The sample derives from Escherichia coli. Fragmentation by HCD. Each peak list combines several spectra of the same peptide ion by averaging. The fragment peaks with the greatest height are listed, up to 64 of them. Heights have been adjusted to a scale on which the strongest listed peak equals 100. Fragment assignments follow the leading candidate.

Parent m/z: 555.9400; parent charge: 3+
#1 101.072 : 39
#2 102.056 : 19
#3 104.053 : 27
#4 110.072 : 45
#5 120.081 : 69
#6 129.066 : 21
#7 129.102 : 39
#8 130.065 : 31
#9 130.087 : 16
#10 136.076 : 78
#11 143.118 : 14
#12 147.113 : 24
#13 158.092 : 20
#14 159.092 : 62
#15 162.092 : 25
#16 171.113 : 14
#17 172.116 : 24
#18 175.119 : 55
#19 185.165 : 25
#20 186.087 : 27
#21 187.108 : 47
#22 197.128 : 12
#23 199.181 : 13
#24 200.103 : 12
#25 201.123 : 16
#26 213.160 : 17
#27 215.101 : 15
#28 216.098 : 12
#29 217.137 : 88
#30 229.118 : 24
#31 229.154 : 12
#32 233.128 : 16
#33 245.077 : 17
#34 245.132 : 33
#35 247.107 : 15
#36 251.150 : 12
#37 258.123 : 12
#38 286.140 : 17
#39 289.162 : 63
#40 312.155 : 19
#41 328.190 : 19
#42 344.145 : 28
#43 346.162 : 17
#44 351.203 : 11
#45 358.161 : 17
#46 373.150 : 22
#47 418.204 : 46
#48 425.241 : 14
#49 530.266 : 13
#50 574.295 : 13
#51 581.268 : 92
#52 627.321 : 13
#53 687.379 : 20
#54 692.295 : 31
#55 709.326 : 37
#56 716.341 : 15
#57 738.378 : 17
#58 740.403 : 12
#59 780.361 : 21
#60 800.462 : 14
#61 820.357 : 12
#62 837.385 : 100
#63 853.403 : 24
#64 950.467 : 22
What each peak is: 175.119: y_1; 289.162: y_3; 418.204: y_4; 581.268: y_5; 709.326: y_6; 780.361: y_7; 837.385: y_8; 950.467: y_9; 245.132: b_2; 530.266: b_5; 716.341: b_6; 158.092: y_1-NH3; 692.295: y_6-NH3; 346.162: y_6-H2O++; 820.357: y_8-NH3; 217.137: a_2; 129.066: internal GA; 143.118: internal LG-CO; 171.113: internal LG; 185.165: internal IV-CO; 187.108: internal VD-CO; 200.103: internal AQ; 213.160: internal IV; 215.101: internal VD; 258.123: internal AW; 286.140: internal VDA; 328.190: internal IVD; 373.150: internal DAW; 101.072: immonium Q; 102.056: immonium E; 104.053: immonium M; 136.076: immonium Y; 159.092: immonium W
Sequence: MIVDAWLGAQYEGGR
Confidence: secure, 99%
PTMs: none | Formula: C74H112N20O22S | Intensity explained: 63% | Backbone bonds with an ion: 10 of 14 | Protein: Ribose-5-phosphate isomerase B (rpiB, P37351) | Location: 119-133 | Taxon: Escherichia coli